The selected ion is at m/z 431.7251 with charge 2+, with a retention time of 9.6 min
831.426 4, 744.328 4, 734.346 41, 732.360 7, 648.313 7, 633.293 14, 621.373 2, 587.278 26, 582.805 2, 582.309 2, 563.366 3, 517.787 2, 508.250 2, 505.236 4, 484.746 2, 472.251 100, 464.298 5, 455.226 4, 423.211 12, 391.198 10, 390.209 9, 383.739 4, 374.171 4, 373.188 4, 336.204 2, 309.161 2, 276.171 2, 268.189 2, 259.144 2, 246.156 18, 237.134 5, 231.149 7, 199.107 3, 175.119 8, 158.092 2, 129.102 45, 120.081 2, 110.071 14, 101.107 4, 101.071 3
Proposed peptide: KFDPEAR
Probability: 0.99
Runners-up: none in contention
Modified residues: none; Theoretical neutral mass: 861.4345 Da; Error: +1.4 ppm; Matched intensity: 61%; Backbone bonds with an ion: 5 of 6; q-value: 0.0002; Protein: Nitroreductase (Amuc_2137, B2UPR8); Protein positions: 20-26; Precursor neutral mass: 861.436 Da; Order not fixed by the main ion series: P4-E5
Ions assigned:
101.107  a(1)
120.081  immonium F
158.092  y(1)-NH3
175.119  y(1)
246.156  y(2)
259.144  b(2)-NH3
276.171  b(2)
373.188  b(3)-H2O
374.171  b(3)-NH3
391.198  b(3)
423.211  precursor-NH3^2
455.226  y(4)-NH3
472.251  y(4)
587.278  y(5)
734.346  y(6)
Likely co-fragmented peptide: VKVHVVGADGTGR/3 at m/z 432.25, with y(4) 390.209, b(4) 464.298, y(5) 505.236, b(5) 563.366, y(7) 633.293, y(8) 732.360, y(9) 831.426

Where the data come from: Sampled organism(s): Akkermansia muciniphila ATCC BAA-835. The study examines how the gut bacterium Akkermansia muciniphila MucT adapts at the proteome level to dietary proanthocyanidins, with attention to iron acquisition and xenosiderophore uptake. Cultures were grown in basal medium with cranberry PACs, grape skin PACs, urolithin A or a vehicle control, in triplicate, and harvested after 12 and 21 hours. The sample: strain: MucT (ATCC BAA-835); material: cells; medium: basal medium; treatment: vehicle control; time: 12 h. Protease used: trypsin. Instrument: Orbitrap Exploris 480, HCD.